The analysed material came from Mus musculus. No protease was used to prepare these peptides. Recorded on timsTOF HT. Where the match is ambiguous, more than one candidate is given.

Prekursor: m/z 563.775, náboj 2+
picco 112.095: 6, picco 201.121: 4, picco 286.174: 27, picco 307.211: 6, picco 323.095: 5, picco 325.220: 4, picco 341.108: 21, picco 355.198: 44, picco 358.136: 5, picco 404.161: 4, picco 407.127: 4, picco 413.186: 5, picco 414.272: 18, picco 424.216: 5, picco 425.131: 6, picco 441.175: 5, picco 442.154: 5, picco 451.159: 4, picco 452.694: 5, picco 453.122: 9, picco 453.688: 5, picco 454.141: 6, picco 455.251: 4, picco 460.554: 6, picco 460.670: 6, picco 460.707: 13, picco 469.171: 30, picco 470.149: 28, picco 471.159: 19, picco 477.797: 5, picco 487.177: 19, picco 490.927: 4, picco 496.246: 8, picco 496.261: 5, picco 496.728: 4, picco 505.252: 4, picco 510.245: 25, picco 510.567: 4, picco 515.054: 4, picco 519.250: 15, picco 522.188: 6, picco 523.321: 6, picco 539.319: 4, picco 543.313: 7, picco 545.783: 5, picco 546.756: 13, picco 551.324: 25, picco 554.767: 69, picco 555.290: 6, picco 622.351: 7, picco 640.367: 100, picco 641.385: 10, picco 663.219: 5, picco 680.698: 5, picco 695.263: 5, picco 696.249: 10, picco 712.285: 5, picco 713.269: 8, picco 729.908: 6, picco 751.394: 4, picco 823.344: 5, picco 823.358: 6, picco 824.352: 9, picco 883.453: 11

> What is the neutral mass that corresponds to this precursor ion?
A neutral mass of 1125.535 Da follows from (m/z − 1.00728) × 2.

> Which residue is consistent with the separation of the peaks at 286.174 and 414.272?
Observed 128.098, residue mass 128.095, matched to lysine (K).

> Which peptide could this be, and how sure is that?
QDNEPEKPVA, 0.99

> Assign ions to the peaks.
- 286.174: y3
- 341.108: b3-NH3
- 355.198: int. PEK
- 358.136: b3
- 414.272: y4
- 460.707: b8-H2O++
- 469.171: b4-H2O
- 470.149: b4-NH3
- 487.177: b4
- 510.245: b9-H2O++
- 519.250: b9++
- 543.313: y5
- 554.767: precursor-H2O++
- 622.351: y6-H2O
- 640.367: y6
- 695.263: b6-H2O
- 696.249: b6-NH3
- 713.269: b6
- 751.394: y7-H2O
- 823.358: b7-H2O
- 883.453: y8

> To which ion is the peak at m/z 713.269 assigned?
The annotation at m/z 713.269 is b6, which stands for the first 6 residues (QDNEPE), charge 1+.

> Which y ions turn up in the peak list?
y3, y4, y5, y6 and y8.